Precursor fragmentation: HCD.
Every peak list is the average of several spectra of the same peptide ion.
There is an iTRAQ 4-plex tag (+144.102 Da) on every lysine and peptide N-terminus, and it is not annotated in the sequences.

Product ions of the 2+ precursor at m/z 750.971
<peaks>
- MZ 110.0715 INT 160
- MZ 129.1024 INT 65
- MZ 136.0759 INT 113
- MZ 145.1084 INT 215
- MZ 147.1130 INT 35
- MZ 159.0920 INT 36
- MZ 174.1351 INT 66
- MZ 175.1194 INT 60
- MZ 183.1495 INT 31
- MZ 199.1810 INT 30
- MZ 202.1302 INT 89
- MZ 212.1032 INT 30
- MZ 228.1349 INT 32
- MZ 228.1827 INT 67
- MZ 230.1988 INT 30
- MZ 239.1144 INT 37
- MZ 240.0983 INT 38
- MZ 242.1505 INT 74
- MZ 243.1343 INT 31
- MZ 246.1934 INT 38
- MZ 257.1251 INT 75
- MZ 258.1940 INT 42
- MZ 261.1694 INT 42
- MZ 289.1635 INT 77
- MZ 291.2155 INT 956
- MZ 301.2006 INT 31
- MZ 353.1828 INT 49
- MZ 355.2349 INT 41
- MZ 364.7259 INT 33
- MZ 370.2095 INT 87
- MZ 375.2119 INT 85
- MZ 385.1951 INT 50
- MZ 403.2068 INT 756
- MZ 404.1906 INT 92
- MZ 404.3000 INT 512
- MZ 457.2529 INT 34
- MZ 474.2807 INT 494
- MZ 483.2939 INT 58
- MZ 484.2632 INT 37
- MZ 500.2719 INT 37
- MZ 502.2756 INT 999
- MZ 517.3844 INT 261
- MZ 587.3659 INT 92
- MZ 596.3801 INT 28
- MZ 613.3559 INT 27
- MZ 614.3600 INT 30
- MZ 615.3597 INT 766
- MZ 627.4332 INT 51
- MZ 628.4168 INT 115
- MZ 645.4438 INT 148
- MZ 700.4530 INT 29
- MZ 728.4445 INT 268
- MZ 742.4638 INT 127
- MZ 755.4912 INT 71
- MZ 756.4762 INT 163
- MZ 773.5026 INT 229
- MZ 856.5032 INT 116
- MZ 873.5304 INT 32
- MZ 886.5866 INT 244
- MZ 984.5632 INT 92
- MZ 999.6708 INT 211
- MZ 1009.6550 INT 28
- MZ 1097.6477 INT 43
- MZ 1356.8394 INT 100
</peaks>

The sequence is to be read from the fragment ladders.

The 2+ precursor ion, m/z 750.971, has neutral mass 1499.927 Da.

From a start of water plus a proton (19.018), the y ions read from the C-terminal end:
y1 291.2155: +272.1977 = K(+144.10)
y2 404.3000: +113.0845 = L/I
y3 517.3844: +113.0844 = L/I
y4 645.4438: +128.0594 = Q
y5 773.5026: +128.0588 = Q
y6 886.5866: +113.0840 = L/I
y7 999.6708: +113.0842 = L/I
Gap from the last y ion to MH+: 501.26 = unidentified residues

b ions, from the N-terminus, starting at a proton (1.007):
b1 202.1302: +201.1229 = G with the terminal +144.10
b2 289.1635: +87.0333 = S
b3 403.2068: +114.0433 = N
b4 502.2756: +99.0688 = V
b5 615.3597: +113.0841 = L/I
b6 728.4445: +113.0848 = L/I
b7 856.5032: +128.0587 = Q
b8 984.5632: +128.0600 = Q
b9 1097.6477: +113.0845 = L/I
Spacing between the final b ion and MH+ minus water: 385.28 = a mass that would fit K(+144.10) + L/I

Peptide match GSNVLIQQLLK; calc. mass 1499.928 Da. The ladders do not distinguish L from I.

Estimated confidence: 0.99
Assigned peaks: 145.1084 whole tag | 174.1351 a1 | 202.1302 b1 | 242.1505 internal IQ | 257.1251 internal QQ | 261.1694 a2 | 289.1635 b2 | 291.2155 y1 | 355.2349 internal LIQ | 370.2095 internal IQQ | 375.2119 a3 | 385.1951 b3-H2O | 403.2068 b3 | 404.3000 y2 | 474.2807 a4 | 483.2939 internal LIQQ | 484.2632 b4-H2O | 502.2756 b4 | 517.3844 y3 | 587.3659 a5 | 615.3597 b5 | 627.4332 y4-H2O | 628.4168 y4-NH3 | 645.4438 y4 | 700.4530 a6 | 728.4445 b6 | 742.4638 precursor-NH3 2+ | 756.4762 y5-NH3 | 773.5026 y5 | 856.5032 b7 | 886.5866 y6 | 984.5632 b8 | 999.6708 y7 | 1097.6477 b9